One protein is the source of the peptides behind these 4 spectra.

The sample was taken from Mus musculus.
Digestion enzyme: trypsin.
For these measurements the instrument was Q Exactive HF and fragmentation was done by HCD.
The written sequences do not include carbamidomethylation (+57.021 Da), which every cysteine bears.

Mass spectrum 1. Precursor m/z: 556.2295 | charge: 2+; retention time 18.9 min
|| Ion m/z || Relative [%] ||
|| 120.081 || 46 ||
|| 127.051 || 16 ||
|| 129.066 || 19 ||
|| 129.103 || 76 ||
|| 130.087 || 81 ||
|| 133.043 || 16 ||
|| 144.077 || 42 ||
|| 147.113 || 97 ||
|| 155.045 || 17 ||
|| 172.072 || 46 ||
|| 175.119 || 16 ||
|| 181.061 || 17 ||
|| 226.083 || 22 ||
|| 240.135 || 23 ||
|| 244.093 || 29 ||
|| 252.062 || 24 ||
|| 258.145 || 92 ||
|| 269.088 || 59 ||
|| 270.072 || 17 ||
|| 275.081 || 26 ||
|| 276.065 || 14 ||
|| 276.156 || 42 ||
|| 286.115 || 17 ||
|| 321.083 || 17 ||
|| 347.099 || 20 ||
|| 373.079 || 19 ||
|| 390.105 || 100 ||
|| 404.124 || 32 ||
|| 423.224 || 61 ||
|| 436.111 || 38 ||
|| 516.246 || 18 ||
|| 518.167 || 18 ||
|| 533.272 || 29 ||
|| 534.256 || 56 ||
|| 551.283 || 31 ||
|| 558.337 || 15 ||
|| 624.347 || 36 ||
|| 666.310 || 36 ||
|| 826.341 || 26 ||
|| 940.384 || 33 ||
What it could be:
1. [Carbamyl]-QNCDQFEK, 90%
Peaks accounted for: y1 at 147.11, y2 at 276.16, y3 at 423.22, y4 at 551.28, y5 at 666.31, y6 at 826.34, y7 at 940.38, b1 at 172.07, b2 at 286.12, y1-H2O at 129.10, y1-NH3 at 130.09, y2-H2O at 258.15, y4-H2O at 533.27, y4-NH3 at 534.26, b2-NH3 at 269.09, a1 at 144.08, internal DQ at 244.09, internal NC at 275.08, internal CD at 276.07, internal NCD at 390.11, internal CDQ at 404.12, internal NCDQ at 518.17, imm F at 120.08, imm C(cam) at 133.04

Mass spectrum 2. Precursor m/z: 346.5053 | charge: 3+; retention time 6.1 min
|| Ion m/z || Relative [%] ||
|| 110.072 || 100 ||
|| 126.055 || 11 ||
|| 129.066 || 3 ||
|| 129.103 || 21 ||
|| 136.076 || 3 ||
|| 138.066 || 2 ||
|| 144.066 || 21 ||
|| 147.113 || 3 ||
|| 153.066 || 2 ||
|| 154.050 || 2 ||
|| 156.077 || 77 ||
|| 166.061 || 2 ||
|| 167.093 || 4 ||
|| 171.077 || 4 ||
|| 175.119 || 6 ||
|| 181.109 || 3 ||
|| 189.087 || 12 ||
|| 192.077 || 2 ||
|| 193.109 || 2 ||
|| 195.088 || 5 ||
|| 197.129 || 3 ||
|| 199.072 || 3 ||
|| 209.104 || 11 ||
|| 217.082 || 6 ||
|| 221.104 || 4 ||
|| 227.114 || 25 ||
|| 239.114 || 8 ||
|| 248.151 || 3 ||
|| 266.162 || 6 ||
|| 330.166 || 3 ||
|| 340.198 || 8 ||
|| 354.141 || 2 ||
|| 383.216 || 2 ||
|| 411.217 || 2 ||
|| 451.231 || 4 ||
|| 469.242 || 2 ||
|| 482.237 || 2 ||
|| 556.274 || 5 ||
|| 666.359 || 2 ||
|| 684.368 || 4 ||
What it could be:
1. DTHKSEIAH, 99%
Peaks accounted for: y1 at 156.08, y2 at 227.11, y3 at 340.20, y4 at 469.24, y5 at 556.27, y6 at 684.37, y7(2+) at 411.22, b2 at 217.08, b3 at 354.14, b4 at 482.24, y1-H2O at 138.07, y2-H2O at 209.10, y4-H2O at 451.23, y6-H2O at 666.36, b2-H2O at 199.07, a2 at 189.09, internal TH-H2O at 221.10, internal TH at 239.11, internal HK at 266.16, internal SEI at 330.17, imm H at 110.07

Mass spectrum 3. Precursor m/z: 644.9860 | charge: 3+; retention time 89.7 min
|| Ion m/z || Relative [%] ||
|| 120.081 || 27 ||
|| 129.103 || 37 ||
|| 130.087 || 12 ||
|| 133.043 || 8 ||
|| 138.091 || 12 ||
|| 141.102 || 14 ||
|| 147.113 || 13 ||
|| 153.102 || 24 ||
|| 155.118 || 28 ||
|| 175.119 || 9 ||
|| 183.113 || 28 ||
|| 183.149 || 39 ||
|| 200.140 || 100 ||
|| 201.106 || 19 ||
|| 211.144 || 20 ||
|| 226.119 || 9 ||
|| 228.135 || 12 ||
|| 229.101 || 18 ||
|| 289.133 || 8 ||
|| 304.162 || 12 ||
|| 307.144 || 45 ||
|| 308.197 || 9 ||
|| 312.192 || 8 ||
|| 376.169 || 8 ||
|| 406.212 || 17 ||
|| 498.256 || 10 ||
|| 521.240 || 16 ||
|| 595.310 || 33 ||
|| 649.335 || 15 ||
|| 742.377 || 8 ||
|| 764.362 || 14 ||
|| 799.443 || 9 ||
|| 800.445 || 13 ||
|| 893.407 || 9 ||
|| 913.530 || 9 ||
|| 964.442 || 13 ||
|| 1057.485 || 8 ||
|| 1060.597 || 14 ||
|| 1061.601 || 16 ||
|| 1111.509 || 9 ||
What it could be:
1. NLPPLTADFAEDKDVCK, 99%
Peaks accounted for: y1 at 147.11, y2 at 307.14, y3 at 406.21, y4 at 521.24, y5 at 649.34, y6 at 764.36, y7 at 893.41, y8 at 964.44, y9 at 1111.51, b2 at 228.14, y1-H2O at 129.10, y1-NH3 at 130.09, y2-H2O at 289.13, a2 at 200.14, internal LP-CO at 183.15, internal LP at 211.14, internal LPP at 308.20, internal PLT at 312.19, internal PLTAD at 498.26, internal PPLTAD at 595.31, imm F at 120.08, imm C(cam) at 133.04

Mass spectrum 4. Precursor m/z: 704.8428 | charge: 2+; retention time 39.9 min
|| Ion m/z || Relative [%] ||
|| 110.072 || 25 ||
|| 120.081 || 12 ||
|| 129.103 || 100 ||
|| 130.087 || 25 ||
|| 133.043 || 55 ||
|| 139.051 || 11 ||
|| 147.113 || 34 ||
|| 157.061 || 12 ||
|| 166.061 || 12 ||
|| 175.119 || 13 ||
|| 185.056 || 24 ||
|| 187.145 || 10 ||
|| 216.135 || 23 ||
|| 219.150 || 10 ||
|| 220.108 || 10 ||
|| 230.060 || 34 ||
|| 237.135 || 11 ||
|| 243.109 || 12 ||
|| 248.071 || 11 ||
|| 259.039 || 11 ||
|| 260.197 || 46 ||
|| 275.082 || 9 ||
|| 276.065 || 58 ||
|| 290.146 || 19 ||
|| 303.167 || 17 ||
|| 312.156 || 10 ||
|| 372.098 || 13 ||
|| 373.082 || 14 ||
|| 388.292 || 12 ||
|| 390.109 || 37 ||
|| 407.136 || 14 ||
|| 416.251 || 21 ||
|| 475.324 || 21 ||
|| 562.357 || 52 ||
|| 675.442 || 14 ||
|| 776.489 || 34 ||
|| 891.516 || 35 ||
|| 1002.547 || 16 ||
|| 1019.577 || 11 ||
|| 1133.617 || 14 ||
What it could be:
1. CDNQDTISSKLK, 99%
Peaks accounted for: y1 at 147.11, y2 at 260.20, y3 at 388.29, y4 at 475.32, y5 at 562.36, y6 at 675.44, y7 at 776.49, y8 at 891.52, y9 at 1019.58, y10 at 1133.62, b2 at 276.07, b3 at 390.11, y1-H2O at 129.10, y1-NH3 at 130.09, y9-NH3 at 1002.55, b3-H2O at 372.10, b3-NH3 at 373.08, a1 at 133.04, a2 at 248.07, internal SK at 216.14, internal NQ at 243.11, internal SSK at 303.17, internal ISSK at 416.25

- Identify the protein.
  Albumin (ALB, P02769, Bos taurus).

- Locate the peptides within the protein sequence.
  DTHKSEIAH (25-33), CDNQDTISSKLK (288-299), NLPPLTADFAEDKDVCK (324-340), QNCDQFEK (413-420).

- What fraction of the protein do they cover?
  The protein has 607 residues and they cover 46 of them (8%).